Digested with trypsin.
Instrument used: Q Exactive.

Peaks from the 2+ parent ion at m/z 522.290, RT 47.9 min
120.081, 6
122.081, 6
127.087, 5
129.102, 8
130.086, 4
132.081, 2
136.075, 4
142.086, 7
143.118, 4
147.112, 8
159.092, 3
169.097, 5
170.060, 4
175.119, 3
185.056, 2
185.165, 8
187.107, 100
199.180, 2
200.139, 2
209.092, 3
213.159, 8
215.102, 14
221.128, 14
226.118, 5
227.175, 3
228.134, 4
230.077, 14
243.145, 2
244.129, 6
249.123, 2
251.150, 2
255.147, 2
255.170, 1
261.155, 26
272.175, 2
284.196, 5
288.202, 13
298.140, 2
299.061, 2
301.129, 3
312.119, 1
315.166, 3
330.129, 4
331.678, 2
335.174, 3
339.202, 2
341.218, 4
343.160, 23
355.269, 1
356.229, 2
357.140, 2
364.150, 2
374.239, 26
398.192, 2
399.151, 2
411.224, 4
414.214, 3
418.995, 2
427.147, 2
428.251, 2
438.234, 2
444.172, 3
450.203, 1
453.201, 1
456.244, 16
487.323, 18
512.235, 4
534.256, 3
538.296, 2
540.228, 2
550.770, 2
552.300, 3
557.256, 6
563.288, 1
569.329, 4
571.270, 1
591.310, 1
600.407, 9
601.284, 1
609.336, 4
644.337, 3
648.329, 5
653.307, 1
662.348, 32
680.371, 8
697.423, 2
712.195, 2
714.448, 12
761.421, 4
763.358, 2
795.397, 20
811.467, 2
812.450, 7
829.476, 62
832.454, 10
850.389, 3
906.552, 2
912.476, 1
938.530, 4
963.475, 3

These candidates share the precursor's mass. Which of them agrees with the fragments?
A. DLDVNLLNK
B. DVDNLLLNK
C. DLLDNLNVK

Final answer: B, DVDNLLLNK.

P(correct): 0.99
What each peak is: y1 = 147.112; y2 = 261.155; y3 = 374.239; y4 = 487.323; y5 = 600.407; y6 = 714.448; y7 = 829.476; b2 = 215.102; b3 = 330.129; b4 = 444.172; b5 = 557.256; y1-H2O = 129.102; y1-NH3 = 130.086; y2-H2O = 243.145; y2-NH3 = 244.129; y3-H2O = 356.229; y6-NH3 = 697.423; y7-H2O = 811.467; y7-NH3 = 812.450; b3-H2O = 312.119; b4-NH3 = 427.147; b5-NH3 = 540.228; b6-NH3 = 653.307; a2 = 187.107; internal LL-CO = 199.180; internal NL-CO = 200.139; internal LL = 227.175; internal NL = 228.134; internal DN = 230.077; internal NLL = 341.218; internal DNL = 343.160; internal DNLL = 456.244